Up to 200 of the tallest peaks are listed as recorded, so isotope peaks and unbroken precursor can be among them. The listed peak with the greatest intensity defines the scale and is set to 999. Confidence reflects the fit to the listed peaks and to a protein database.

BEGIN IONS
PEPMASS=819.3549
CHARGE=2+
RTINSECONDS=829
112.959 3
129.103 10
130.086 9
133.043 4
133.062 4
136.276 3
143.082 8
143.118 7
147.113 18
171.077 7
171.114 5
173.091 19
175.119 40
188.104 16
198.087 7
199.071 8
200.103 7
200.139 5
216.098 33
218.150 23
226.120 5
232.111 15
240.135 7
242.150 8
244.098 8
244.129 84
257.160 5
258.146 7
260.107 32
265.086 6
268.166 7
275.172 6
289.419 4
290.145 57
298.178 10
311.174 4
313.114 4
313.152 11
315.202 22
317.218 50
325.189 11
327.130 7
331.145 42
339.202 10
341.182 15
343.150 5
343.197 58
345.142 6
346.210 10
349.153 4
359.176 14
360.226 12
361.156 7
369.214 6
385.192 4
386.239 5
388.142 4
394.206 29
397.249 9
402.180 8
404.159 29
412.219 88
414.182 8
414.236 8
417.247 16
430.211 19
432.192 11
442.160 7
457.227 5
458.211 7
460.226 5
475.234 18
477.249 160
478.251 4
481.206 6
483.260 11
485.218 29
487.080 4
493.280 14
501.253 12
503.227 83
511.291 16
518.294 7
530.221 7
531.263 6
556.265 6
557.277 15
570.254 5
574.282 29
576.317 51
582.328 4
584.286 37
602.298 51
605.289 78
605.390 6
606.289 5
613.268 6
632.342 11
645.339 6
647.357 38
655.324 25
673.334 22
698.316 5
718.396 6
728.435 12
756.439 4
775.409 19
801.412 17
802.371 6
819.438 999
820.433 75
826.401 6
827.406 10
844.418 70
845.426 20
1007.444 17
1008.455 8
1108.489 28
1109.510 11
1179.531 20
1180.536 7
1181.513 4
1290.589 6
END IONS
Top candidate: NTDQATM(+31.99)PDNTAAQK
P(correct): 0.90
PTMs: dioxidation on M7 | Mass error: -2.8 ppm | Neutral mass: 1636.695 Da | Order taken from the database: N1-T2, D3-Q4, P8-D9
Marked peaks:
147.11	y1
275.17	y2
346.21	y3
417.25	y4
518.29	y5
632.34	y6
844.42	y8
1007.44	y9
1108.49	y10
1179.53	y11
216.10	b2
530.22	b5
129.10	y1-H2O
130.09	y1-NH3
257.16	y2-H2O
258.15	y2-NH3
826.40	y8-H2O
198.09	b2-H2O
199.07	b2-NH3
313.11	b3-H2O
442.16	b4-NH3
188.10	a2
845.43	y8 M+1
1008.46	y9 M+1
1180.54	y11 M+1

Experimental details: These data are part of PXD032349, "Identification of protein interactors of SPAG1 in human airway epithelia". Source species: Homo sapiens. The enzyme used for digestion was trypsin. Fragmentation by HCD; spectra measured on Q Exactive HF.